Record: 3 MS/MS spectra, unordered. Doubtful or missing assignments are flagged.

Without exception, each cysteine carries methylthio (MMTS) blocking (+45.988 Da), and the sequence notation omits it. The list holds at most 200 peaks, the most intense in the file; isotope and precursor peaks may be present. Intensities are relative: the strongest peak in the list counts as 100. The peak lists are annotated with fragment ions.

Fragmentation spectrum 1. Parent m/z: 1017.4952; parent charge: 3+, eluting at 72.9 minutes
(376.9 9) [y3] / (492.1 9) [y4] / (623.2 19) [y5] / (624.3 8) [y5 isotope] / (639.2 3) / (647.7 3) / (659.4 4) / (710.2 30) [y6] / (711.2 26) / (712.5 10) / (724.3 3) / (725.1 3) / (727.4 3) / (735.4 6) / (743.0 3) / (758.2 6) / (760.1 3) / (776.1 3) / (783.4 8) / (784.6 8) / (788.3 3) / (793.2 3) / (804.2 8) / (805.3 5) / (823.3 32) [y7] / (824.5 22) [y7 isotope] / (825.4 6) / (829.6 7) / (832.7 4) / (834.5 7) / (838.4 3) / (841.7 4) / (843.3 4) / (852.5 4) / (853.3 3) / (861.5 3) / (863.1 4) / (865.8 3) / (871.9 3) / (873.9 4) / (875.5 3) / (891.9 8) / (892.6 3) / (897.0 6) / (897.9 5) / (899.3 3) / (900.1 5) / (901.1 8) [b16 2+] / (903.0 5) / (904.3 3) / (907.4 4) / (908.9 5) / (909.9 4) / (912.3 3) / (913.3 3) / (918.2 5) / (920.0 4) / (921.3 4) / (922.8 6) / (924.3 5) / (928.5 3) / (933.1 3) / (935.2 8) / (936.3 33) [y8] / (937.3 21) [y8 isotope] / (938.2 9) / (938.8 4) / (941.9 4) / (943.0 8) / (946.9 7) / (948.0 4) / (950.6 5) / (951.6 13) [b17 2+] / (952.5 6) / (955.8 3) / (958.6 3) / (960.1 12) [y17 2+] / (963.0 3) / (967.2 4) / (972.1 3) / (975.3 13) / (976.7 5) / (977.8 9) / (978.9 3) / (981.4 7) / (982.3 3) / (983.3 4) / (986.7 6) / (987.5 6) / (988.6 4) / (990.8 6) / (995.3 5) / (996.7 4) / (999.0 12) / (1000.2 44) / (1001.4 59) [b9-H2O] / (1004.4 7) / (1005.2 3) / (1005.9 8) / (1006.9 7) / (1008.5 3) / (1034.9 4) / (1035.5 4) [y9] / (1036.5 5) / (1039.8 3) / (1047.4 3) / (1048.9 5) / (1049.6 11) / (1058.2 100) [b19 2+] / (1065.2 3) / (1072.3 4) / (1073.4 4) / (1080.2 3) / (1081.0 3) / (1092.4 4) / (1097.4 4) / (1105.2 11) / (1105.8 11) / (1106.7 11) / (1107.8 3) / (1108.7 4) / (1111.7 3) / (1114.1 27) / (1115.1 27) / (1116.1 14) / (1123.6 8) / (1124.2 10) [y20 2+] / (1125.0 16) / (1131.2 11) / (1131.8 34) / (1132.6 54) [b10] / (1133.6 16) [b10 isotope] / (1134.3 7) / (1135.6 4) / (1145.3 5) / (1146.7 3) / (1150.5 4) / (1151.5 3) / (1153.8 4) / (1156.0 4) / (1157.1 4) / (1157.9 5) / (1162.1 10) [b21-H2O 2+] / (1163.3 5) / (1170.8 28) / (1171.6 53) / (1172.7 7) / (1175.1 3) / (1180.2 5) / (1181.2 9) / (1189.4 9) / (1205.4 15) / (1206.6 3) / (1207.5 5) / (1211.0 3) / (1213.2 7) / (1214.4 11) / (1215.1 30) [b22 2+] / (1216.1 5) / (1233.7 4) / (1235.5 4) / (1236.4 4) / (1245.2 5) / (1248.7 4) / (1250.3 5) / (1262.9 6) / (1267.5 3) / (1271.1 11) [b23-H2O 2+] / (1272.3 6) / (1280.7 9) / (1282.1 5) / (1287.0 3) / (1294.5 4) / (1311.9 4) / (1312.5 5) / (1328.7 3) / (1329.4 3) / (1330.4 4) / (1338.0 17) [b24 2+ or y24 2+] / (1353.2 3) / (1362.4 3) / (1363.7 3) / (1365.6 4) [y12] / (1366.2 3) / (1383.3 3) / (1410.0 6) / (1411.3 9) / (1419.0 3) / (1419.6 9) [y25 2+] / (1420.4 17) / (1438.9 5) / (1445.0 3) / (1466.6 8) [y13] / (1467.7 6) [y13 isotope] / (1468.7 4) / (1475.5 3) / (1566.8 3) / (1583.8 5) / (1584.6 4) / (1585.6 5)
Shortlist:
1. VLYDAEISQIHQ[Deamidated]SVTDTNVILSMDN[Deamidated]SR (confidence 0.65)
2. VLYDAEISQ[Deamidated]IHQSVTDTNVILSMDN[Deamidated]SR (confidence 0.15)
3. VLYDAEISQIHQSVTDTN[Deamidated]VILSMDN[Deamidated]SR (confidence 0.10)
Source protein: Keratin, type II cytoskeletal 2 epidermal (KRT2, P35908)
Neutral mass: 3049.464 Da

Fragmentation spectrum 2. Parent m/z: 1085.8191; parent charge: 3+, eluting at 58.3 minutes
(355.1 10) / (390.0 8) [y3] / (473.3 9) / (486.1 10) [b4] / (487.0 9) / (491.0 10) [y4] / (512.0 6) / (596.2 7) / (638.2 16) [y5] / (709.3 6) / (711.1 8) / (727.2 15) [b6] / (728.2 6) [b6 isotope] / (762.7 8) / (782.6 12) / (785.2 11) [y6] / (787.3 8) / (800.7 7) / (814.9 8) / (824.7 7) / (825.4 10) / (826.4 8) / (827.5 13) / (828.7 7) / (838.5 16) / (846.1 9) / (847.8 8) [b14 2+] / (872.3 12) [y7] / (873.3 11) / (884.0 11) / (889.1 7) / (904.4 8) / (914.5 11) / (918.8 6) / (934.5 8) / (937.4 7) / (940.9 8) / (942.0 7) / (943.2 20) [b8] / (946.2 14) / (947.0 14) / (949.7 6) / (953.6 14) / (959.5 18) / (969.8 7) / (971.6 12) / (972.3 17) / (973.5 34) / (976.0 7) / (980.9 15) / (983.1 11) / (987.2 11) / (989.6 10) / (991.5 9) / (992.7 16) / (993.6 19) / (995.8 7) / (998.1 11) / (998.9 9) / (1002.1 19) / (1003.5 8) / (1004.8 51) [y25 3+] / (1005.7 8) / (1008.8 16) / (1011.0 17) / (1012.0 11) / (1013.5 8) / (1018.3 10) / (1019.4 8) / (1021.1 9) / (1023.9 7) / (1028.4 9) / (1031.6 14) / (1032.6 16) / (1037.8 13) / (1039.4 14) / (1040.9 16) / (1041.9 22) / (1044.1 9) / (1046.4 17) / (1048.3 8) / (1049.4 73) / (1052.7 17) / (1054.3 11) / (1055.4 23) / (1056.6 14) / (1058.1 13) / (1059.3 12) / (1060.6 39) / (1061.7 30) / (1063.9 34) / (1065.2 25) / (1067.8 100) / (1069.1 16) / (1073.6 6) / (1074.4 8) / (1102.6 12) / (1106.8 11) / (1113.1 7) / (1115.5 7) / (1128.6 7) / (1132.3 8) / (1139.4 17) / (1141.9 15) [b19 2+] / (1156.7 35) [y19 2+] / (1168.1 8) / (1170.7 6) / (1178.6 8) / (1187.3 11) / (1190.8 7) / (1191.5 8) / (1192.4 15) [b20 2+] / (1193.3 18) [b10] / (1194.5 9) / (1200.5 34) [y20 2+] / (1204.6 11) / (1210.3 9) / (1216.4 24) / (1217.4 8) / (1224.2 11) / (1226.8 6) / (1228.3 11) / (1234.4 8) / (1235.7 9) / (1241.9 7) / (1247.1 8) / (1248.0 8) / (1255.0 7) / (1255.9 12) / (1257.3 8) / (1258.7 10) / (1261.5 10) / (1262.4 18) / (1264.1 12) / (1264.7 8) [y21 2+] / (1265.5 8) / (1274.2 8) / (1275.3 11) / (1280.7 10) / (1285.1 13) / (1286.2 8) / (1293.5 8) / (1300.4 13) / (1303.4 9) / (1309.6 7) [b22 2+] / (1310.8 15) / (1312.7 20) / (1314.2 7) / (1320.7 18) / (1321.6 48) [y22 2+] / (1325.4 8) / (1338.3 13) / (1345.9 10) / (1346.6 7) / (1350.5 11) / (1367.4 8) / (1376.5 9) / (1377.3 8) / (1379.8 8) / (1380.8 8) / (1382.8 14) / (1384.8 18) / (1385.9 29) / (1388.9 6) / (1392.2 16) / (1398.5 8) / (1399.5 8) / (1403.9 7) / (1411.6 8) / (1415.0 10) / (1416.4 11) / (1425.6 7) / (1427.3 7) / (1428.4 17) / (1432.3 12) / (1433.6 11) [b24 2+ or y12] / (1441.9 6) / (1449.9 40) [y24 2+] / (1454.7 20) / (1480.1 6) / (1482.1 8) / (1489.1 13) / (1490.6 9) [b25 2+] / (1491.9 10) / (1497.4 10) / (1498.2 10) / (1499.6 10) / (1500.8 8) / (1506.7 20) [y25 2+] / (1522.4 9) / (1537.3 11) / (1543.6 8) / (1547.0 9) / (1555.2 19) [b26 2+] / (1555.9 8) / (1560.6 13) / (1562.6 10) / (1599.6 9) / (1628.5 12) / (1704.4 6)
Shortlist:
1. NEIEKIESSYDKEEQSEEN[Deamidated]TSFFTNEK (confidence 0.40)
2. NEIEKIESSYDKEEQ[Deamidated]SEENTSFFTNEK (confidence 0.35)
3. N[Deamidated]EIEKIESSYDKEEQSEENTSFFTNEK (confidence 0.05)
Neutral mass: 3254.435 Da

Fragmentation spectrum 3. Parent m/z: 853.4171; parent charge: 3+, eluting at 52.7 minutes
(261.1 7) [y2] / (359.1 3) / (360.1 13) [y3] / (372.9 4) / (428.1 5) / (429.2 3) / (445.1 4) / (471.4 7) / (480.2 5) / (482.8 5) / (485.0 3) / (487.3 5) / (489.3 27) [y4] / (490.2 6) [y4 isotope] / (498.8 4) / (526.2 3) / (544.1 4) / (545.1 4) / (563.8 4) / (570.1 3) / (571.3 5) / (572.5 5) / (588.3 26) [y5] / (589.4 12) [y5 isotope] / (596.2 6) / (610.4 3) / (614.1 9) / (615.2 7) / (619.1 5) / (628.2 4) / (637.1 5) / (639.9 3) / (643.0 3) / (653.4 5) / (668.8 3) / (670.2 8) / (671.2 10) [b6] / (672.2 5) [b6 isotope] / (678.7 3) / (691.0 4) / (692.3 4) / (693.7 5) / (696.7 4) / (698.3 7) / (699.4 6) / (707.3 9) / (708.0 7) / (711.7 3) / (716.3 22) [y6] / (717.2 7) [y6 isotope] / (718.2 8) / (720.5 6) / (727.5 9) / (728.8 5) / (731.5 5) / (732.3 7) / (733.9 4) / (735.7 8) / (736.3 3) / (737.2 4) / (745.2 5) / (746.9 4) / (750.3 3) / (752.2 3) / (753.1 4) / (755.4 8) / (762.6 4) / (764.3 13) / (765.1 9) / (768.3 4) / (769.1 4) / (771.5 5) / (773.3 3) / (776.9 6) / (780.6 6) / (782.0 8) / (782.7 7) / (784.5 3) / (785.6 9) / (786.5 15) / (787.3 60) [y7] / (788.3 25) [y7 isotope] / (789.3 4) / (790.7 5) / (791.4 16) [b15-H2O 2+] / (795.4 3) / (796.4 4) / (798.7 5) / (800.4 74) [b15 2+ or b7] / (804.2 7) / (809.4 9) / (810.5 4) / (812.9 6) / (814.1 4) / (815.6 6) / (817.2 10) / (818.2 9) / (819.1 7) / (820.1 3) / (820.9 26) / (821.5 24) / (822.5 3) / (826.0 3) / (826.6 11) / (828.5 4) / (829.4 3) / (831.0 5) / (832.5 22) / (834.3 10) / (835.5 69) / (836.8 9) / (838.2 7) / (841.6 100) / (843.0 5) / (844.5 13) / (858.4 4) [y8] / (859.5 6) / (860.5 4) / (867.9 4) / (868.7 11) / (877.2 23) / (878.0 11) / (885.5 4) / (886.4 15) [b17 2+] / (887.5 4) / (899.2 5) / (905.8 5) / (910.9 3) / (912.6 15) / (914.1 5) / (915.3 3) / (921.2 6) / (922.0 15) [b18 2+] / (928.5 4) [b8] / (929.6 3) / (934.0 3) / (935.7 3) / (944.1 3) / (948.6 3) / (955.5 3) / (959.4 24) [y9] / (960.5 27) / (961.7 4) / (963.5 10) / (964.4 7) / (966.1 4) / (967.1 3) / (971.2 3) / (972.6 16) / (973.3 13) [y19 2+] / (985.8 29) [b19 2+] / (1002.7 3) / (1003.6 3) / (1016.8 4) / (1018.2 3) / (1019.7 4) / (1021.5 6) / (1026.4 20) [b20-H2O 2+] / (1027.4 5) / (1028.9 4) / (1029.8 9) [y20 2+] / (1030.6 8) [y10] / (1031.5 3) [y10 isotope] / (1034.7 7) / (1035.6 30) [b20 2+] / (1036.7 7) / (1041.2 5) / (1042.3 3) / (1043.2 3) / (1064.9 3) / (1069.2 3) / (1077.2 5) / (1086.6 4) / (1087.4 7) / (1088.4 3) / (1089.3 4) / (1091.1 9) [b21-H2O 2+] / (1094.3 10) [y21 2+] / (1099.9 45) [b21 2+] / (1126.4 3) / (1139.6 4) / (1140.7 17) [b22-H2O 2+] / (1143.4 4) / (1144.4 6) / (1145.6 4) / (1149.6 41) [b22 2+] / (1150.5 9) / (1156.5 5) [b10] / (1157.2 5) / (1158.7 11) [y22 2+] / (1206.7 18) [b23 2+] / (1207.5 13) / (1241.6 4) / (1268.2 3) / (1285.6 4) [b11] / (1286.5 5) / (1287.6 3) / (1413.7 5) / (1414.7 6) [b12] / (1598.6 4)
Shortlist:
1. ELEELGEKLDEQ[Deamidated]GGATAAQVEVNK (confidence 0.65)
2. ELEELGEKLDEQGGATAAQ[Deamidated]VEVNK (confidence 0.10)
Neutral mass: 2557.229 Da

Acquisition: Species listed for the study: Caenorhabditis elegans and Homo sapiens. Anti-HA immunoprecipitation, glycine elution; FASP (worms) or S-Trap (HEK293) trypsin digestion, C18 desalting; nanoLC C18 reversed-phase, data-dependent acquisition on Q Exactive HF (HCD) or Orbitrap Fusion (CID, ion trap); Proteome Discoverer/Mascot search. The sample: material: whole worms; genotype: HA::PAQR-2 (endogenous tag); extract: anti-HA immunoprecipitate; method: Orbitrap Fusion, CID ion trap. The proteins had been digested by trypsin. Fragmentation technique: CID. Fragment tolerance: 0.5 m/z.